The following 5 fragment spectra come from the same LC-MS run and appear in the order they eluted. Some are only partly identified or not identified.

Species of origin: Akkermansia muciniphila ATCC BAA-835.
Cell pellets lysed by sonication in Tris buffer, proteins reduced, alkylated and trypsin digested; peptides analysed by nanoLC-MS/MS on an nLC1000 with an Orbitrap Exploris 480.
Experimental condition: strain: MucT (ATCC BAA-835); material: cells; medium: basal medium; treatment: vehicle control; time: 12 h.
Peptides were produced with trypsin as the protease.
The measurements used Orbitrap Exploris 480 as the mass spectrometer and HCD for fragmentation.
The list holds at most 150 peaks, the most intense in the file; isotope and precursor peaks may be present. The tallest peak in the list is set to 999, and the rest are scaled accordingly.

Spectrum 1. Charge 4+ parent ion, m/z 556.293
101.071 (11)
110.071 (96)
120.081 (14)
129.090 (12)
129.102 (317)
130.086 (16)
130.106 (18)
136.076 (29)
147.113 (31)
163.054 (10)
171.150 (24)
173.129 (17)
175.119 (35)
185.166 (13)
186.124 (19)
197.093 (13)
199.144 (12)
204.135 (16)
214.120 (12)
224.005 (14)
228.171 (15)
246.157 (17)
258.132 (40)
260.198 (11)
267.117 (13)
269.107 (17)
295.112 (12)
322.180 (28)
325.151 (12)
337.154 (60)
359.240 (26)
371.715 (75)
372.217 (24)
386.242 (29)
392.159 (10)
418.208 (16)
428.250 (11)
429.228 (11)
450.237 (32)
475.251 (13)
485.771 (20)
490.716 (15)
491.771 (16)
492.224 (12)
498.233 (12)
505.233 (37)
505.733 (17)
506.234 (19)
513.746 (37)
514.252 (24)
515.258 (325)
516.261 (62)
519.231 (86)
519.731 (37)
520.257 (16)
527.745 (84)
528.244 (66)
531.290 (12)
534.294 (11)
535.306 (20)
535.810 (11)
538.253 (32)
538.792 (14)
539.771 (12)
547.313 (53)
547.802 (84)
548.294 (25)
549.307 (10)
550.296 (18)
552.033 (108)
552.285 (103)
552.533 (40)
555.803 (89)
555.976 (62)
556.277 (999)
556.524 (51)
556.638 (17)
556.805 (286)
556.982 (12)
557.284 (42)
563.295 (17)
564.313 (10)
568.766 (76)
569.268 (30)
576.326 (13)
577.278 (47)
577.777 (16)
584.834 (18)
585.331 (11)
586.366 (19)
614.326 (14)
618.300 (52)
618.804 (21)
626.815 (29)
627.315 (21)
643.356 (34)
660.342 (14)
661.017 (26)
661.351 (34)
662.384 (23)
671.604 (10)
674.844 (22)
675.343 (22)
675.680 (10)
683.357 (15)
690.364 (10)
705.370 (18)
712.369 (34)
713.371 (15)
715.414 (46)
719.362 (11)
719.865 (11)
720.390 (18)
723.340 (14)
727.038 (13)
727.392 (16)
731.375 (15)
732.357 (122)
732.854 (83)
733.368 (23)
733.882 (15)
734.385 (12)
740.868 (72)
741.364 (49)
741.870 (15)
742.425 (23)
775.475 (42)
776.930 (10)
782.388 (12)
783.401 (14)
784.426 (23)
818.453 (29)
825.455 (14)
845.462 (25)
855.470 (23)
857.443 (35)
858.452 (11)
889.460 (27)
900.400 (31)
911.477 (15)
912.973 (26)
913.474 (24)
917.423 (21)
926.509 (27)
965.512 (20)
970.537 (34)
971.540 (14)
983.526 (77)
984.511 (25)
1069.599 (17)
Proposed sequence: (+26)-QSGGRGQYGHVVIDVKPNER
Est. probability: 70%
Next best: other (30%)
Peak labels: y1 +R 175.119, y3 +NE 418.208, y4 +P 515.258, y4^2+ 258.132, y5 +K 643.356, y5^2+ 322.180, y6 +V 742.425, y6^2+ 371.715, y7 +D 857.443, y7^2+ 429.228, y8 +I 970.537, y8^2+ 485.771, y9 +V 1069.599, y9^2+ 535.306, y10^2+ +V 584.834, y18^3+ 661.017, b9 917.423, b10^2+ +H 527.745, b11^2+ +V 577.278, b12^2+ +V 626.815, b13^2+ +I 683.357, b14^2+ +D 740.868, y4-NH3 498.233, y10-NH3^2+ 576.326, b9-NH3 900.400, b10-NH3^2+ 519.231, b11-NH3^2+ 568.766, b12-NH3^2+ 618.300, b13-NH3^2+ 674.844, b14-NH3^2+ 732.357, a2 214.120, parent-NH3^4+ 552.033, int. VV-CO 171.150, int. VV 199.144, int. VK 228.171, imm(Q) 101.071, imm(H) 110.071, imm(Y) 136.076, y6^2+ iso1 372.217, y4 iso1 516.261, b10-NH3^2+ iso1 519.731, b10^2+ iso1 528.244, y9^2+ iso1 535.810, parent-NH3^4+ iso1 552.285, parent-NH3^4+ iso2 552.533, b11-NH3^2+ iso1 569.268, b11^2+ iso1 577.777, y10^2+ iso1 585.331, b12-NH3^2+ iso1 618.804, b12^2+ iso1 627.315, y18^3+ iso1 661.351, b13-NH3^2+ iso1 675.343, b14-NH3^2+ iso1 732.854, b14^2+ iso1 741.364, b14^2+ iso2 741.870, y7 iso1 858.452, y8 iso1 971.540

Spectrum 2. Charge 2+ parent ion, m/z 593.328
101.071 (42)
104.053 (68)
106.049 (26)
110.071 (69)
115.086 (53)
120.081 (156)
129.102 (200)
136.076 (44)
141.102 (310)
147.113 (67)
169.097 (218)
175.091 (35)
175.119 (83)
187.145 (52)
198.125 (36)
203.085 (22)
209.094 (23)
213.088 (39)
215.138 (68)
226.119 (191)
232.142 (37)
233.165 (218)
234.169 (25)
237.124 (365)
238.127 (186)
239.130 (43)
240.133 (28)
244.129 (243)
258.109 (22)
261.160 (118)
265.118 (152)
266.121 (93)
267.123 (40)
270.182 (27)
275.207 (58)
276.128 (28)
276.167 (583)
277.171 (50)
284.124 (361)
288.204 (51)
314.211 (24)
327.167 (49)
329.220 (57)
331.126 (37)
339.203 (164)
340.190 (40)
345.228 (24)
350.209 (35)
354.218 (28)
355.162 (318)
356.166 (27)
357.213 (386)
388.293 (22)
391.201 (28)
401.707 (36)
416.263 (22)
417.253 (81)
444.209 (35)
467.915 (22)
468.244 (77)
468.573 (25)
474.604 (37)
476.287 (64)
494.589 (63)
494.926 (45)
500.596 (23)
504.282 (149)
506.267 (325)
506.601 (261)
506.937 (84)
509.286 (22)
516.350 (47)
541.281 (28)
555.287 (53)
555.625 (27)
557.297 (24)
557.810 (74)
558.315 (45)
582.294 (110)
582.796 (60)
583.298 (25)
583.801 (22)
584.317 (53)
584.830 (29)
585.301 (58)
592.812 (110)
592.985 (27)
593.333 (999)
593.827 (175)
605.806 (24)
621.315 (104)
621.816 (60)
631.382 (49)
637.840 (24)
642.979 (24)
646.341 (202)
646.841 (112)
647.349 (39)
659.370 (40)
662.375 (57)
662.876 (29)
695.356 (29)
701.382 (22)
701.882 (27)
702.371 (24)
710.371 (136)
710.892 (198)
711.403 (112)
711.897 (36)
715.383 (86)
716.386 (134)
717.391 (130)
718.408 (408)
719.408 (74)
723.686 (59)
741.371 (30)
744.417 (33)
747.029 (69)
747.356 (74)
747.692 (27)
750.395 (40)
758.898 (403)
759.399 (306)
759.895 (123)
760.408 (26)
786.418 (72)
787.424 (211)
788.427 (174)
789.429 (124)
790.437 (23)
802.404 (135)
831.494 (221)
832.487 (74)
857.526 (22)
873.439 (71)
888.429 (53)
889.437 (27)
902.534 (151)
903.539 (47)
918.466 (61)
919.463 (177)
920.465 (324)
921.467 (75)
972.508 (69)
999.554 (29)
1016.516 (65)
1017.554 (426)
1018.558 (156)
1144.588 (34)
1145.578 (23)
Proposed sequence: (+26)-AADALSDQLKK
Est. probability: 45%
Next best: other (55%)
Peak labels: y1 +K 147.113, y2 +K 275.207, y3 +L 388.293, y4 +Q 516.350, y5 +D 631.382, y6 +S 718.408, y7 +L 831.494, y8 +A 902.534, y9 +D 1017.554, y9^2+ 509.286, b2 +(+26)-AA 169.097, b3 +D 284.124, b4 +A 355.162, b5 +L 468.244, b6 +S 555.287, y1-H2O 129.102, y6-NH3 701.382, y9-H2O 999.554, a2 141.102, a4 327.167, parent-H2O^2+ 584.317, int. ADA 258.109, int. SDQ 331.126, int. LSDQ 444.209, imm(Q) 101.071, b4 iso1 356.166, y6 iso1 719.408, y8 iso1 903.539, y9 iso1 1018.558

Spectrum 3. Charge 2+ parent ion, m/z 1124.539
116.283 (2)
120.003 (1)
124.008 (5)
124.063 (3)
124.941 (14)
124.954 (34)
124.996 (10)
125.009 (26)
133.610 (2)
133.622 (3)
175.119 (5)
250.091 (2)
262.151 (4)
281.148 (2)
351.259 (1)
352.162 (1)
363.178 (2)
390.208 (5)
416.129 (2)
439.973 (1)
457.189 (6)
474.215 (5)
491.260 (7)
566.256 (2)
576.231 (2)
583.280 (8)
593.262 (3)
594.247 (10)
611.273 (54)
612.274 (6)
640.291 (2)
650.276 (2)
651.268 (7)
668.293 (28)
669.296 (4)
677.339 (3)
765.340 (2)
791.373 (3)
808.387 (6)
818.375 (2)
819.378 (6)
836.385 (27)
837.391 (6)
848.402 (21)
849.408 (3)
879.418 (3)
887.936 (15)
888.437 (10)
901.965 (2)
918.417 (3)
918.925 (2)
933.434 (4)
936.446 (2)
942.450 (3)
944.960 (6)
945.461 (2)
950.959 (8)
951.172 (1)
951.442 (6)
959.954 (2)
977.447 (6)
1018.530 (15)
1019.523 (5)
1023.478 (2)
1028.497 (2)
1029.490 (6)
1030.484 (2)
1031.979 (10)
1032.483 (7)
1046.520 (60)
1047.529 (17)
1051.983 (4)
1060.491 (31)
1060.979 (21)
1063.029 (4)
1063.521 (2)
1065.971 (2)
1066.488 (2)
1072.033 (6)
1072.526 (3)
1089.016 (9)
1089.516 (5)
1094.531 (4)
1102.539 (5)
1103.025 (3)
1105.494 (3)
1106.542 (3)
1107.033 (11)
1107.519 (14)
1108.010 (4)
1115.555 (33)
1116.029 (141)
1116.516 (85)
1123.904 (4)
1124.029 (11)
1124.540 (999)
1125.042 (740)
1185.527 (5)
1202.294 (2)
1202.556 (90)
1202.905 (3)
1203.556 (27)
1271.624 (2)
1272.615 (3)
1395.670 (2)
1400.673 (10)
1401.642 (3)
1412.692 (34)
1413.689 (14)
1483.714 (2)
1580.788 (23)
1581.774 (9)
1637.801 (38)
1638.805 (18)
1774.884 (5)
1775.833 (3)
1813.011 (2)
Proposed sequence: KGC(pam)NHGPAPIPQEGNWTQSR
Est. probability: 90%
Modifications: propionamide on C3; Explained intensity: 86%; Source protein: NIF system FeS cluster assembly NifU N-terminal domain-containing protein (Amuc_1902, B2UNK0); Residues the ladder does not order: none
Peak labels: y1 +R 175.119, y2 +S 262.151, y3 +Q 390.208, y4 +T 491.260, y5 +W 677.339, y6 +N 791.373, y7 +G 848.402, y8 +E 977.447, y9 +Q 1105.494, y10 +P 1202.556, y12 +PI 1412.692, y13 +A 1483.714, y14 +P 1580.788, y15 +G 1637.801, y16 +H 1774.884, y16^2+ 887.936, y17^2+ +N 944.960, y18^2+ +C(pam) 1031.979, y19^2+ +G 1060.491, b4 474.215, b5 +H 611.273, b6 +G 668.293, b7 +P 765.340, b8 +A 836.385, b9 +P 933.434, b10 +I 1046.520, b12 +PQ 1271.624, b13 +E 1400.673, b16^2+ +GNW 879.418, y10-NH3 1185.527, y12-NH3 1395.670, y17-NH3^2+ 936.446, y18-NH3^2+ 1023.478, y19-NH3^2+ 1051.983, b4-NH3 457.189, b5-H2O 593.262, b5-NH3 594.247, b6-H2O 650.276, b6-NH3 651.268, b8-H2O 818.375, b10-H2O 1028.497, b10-NH3 1029.490, a5 583.280, a8 808.387, a10 1018.530, parent-NH3^2+ 1116.029, parent^2+ 1124.540, int. HGPA 363.178, b5 iso1 612.274, b6 iso1 669.296, b8 iso1 837.391, y7 iso1 849.408, y16^2+ iso1 888.437, y17^2+ iso1 945.461, y18^2+ iso1 1032.483, b10 iso1 1047.529, parent^2+ iso1 1125.042, y10 iso1 1203.556, y12 iso1 1413.689, y15 iso1 1638.805

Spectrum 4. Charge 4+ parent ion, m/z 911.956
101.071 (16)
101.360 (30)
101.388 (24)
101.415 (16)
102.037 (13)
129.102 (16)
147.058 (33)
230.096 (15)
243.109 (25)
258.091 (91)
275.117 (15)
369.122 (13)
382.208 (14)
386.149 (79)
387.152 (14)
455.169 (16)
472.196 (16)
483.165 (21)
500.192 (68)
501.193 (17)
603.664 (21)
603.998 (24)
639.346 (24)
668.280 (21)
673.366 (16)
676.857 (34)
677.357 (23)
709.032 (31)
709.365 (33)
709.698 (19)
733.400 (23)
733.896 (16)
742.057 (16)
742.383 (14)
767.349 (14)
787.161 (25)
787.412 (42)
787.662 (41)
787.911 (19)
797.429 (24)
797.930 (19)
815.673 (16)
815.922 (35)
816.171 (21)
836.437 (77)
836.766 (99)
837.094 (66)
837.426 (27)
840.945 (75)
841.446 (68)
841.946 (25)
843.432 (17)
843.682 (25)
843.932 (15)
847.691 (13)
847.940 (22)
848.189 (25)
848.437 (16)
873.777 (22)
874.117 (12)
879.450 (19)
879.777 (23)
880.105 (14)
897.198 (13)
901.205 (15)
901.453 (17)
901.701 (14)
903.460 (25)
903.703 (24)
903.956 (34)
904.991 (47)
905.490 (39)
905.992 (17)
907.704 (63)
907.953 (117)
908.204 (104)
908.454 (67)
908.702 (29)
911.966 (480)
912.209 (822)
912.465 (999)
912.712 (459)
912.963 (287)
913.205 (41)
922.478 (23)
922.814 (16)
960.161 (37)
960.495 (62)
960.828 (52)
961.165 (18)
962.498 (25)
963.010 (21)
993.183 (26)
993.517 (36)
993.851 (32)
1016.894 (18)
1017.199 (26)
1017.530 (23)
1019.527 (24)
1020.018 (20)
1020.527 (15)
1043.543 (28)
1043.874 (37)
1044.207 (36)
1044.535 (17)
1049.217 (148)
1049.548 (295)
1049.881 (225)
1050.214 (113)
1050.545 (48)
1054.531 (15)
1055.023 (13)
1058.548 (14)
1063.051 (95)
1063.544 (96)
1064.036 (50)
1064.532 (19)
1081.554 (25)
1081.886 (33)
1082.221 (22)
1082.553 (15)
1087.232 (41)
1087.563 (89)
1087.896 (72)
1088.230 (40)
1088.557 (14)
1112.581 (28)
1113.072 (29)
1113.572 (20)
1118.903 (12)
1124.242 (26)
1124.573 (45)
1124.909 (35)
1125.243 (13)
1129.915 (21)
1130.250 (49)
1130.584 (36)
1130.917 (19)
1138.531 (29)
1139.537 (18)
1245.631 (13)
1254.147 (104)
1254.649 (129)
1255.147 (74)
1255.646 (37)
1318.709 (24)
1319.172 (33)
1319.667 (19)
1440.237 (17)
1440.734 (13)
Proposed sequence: (+26)-CQQNPAVNKEPWVSNDKSQLGGFVYRPGVSSAR
Est. probability: 85%
Next best: other (15%)
Modifications: an acetaldehyde adduct on the N-terminus; Explained intensity: 47%; Source protein: Cycloartenol synthase-like protein (Amuc_0525, B2UNZ3); Residues the ladder does not order: C1-Q2, P5-A6, N8-K9, P11-W12, G21-R26, P27-R33
Peak labels: y7 673.366, y13^2+ 676.857, y14^2+ +L 733.400, y15^2+ +Q 797.429, y16^2+ +S 840.945, y17^2+ +K 904.991, y17^3+ 603.664, y18^2+ +D 962.498, y19^2+ +N 1019.527, y20^2+ +S 1063.051, y20^3+ 709.032, y21^2+ +V 1112.581, y21^3+ 742.057, y23^2+ +PW 1254.147, y23^3+ 836.437, y24^3+ +E 879.450, y26^3+ +NK 960.161, y27^3+ +V 993.183, y29^3+ +PA 1049.217, y30^3+ +N 1087.232, y30^4+ 815.673, y31^3+ +Q 1129.915, y31^4+ 847.691, b2 +(+26)-CQ 258.091, b3 +Q 386.149, b4 +N 500.192, b6 +PA 668.280, b7 +V 767.349, b10 +NKE 1138.531, y12-H2O^2+ 639.346, y20-NH3^2+ 1054.531, y23-NH3^2+ 1245.631, b3-NH3 369.122, b4-NH3 483.165, a1 102.037, a2 230.096, a4 472.196, parent-NH3^4+ 907.704, int. QN 243.109, int. NPAV 382.208, imm(Q) 101.071, b3 iso1 387.152, b4 iso1 501.193, y17^3+ iso1 603.998, y13^2+ iso1 677.357, y20^3+ iso1 709.365, y20^3+ iso2 709.698, y14^2+ iso1 733.896, y15^2+ iso1 797.930, y30^4+ iso1 815.922, y30^4+ iso2 816.171, y23^3+ iso1 836.766, y23^3+ iso2 837.094, y23^3+ iso3 837.426, y16^2+ iso1 841.446, y16^2+ iso2 841.946, y31^4+ iso1 847.940, y31^4+ iso2 848.189, y31^4+ iso3 848.437, y24^3+ iso1 879.777, y24^3+ iso2 880.105, y17^2+ iso1 905.490, y17^2+ iso2 905.992, parent-NH3^4+ iso1 907.953, parent-NH3^4+ iso2 908.204, parent-NH3^4+ iso3 908.454, y26^3+ iso1 960.495, y26^3+ iso2 960.828, y26^3+ iso3 961.165, y27^3+ iso1 993.517, y27^3+ iso2 993.851, y29^3+ iso1 1049.548, y29^3+ iso2 1049.881, y29^3+ iso3 1050.214, y20^2+ iso1 1063.544, y30^3+ iso1 1087.563, y30^3+ iso2 1087.896, y30^3+ iso3 1088.230, y31^3+ iso1 1130.250, y31^3+ iso2 1130.584, y31^3+ iso3 1130.917, b10 iso1 1139.537, y23^2+ iso1 1254.649, y23^2+ iso2 1255.147, y23^2+ iso3 1255.646

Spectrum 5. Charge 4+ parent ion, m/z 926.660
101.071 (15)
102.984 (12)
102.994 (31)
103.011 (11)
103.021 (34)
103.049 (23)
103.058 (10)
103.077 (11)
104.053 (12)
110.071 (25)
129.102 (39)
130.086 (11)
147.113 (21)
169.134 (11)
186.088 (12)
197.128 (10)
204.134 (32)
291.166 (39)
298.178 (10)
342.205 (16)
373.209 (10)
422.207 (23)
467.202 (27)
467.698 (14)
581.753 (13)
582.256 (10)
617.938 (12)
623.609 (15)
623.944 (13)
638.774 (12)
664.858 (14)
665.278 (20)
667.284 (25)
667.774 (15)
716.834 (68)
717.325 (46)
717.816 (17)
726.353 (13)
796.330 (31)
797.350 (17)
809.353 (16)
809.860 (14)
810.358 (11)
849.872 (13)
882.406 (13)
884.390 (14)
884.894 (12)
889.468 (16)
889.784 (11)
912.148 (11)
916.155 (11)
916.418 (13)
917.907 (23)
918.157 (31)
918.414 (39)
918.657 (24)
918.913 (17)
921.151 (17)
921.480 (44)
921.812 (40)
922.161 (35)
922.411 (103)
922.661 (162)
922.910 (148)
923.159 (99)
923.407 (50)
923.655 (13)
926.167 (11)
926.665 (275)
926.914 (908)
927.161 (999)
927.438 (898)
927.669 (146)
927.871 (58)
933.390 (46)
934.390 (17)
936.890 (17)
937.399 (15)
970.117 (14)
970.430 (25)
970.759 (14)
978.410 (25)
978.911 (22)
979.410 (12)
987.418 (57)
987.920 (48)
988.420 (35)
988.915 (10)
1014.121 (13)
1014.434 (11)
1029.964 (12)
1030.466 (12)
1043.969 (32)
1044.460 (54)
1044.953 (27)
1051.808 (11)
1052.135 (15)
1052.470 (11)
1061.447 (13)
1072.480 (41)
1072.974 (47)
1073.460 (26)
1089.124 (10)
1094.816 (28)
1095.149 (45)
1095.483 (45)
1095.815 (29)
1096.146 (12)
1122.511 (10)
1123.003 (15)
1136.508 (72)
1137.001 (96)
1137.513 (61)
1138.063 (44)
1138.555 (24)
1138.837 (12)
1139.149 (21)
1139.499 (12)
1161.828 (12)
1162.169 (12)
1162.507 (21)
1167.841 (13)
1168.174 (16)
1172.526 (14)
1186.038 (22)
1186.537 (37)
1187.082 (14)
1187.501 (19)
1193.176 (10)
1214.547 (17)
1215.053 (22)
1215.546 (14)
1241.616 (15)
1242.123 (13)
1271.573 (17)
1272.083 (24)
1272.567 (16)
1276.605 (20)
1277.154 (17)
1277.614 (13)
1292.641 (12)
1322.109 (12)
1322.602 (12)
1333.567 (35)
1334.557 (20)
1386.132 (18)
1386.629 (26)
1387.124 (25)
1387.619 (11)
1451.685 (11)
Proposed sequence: MPSGEIRRFNEDCYC(pam)TIGQVGNTQHMNEMSGK
Est. probability: 75%
Next best: other (25%)
Peak labels: y1 +K 147.113, y2 +G 204.134, y3 +S 291.166, y4 +M 422.207, y7 +MNE 796.330, y8 +H 933.390, y8^2+ 467.202, y9 +Q 1061.447, y10^2+ +T 581.753, y11^2+ +N 638.774, y12 +G 1333.567, y12^2+ 667.284, y15^2+ +GQV 809.353, y17^2+ +TI 916.418, y25^3+ 978.410, b12^2+ 716.834, b14^2+ +CY 849.872, b15^2+ +C(pam) 936.890, b16^2+ +T 987.418, b17^2+ +I 1043.969, b18^2+ +G 1072.480, b19^2+ +Q 1136.508, b20^2+ +V 1186.038, b21^2+ +G 1214.547, b22^2+ +N 1271.573, b23^2+ +T 1322.109, b24^2+ +Q 1386.132, b25^3+ +H 970.117, b27^3+ +MN 1051.808, b28^3+ +E 1094.816, y1-H2O 129.102, y1-NH3 130.086, parent-H2O^4+ 922.161, parent-NH3^4+ 922.411, parent^4+ 926.665, int. GQ 186.088, imm(Q) 101.071, imm(H) 110.071, y10^2+ iso1 582.256, y15^2+ iso1 809.860, y15^2+ iso2 810.358, parent-NH3^4+ iso1 922.661, parent-NH3^4+ iso2 922.910, parent-NH3^4+ iso3 923.159, parent^4+ iso1 926.914, parent^4+ iso2 927.161, y8 iso1 934.390, b15^2+ iso1 937.399, b16^2+ iso1 987.920, b16^2+ iso2 988.420, b16^2+ iso3 988.915, b27^3+ iso1 1052.135, b27^3+ iso2 1052.470, b18^2+ iso1 1072.974, b28^3+ iso1 1095.149, b28^3+ iso2 1095.483, b28^3+ iso3 1095.815, b19^2+ iso1 1137.001, b19^2+ iso2 1137.513, b20^2+ iso1 1186.537, b21^2+ iso1 1215.053, b21^2+ iso2 1215.546, b22^2+ iso1 1272.083, b23^2+ iso1 1322.602, b24^2+ iso1 1386.629, b24^2+ iso2 1387.124, b24^2+ iso3 1387.619